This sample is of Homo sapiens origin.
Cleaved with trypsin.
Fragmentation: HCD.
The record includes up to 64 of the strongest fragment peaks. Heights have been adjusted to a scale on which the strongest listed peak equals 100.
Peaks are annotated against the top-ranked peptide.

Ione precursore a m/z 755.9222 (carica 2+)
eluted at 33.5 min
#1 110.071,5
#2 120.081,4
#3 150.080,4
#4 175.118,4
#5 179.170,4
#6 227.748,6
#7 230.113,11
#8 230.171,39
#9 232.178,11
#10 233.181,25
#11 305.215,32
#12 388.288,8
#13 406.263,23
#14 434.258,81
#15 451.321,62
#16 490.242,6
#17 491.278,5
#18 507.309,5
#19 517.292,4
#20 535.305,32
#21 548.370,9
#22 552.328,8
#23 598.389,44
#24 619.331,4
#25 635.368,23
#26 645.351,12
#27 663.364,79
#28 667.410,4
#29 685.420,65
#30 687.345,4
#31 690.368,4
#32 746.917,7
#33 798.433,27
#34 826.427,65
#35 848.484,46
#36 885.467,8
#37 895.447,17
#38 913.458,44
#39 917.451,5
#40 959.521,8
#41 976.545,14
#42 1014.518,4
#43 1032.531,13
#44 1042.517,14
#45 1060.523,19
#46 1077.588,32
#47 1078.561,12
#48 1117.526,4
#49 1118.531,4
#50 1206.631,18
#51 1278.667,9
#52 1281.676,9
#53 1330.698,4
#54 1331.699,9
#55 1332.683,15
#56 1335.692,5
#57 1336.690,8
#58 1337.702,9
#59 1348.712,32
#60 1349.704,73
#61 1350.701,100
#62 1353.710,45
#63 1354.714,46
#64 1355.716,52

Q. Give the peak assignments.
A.
mz,ion
451.321,y(1)
598.389,y(2)
685.420,y(3)
848.484,y(4)
976.545,y(5)
1077.588,y(6)
434.258,b(1)
535.305,b(2)
663.364,b(3)
826.427,b(4)
913.458,b(5)
1060.523,b(6)
667.410,y(3)-H2O
959.521,y(5)-NH3
517.292,b(2)-H2O
645.351,b(3)-H2O
895.447,b(5)-H2O
1042.517,b(6)-H2O
406.263,a(1)
507.309,a(2)
635.368,a(3)
798.433,a(4)
885.467,a(5)
1032.531,a(6)
746.917,precursor-H2O^2
230.113,int. TQ
120.081,immonium F
305.215,tag ion

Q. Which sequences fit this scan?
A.
1) (+304.21)-ETQYSFK(+304.21) (almost certain, 99%)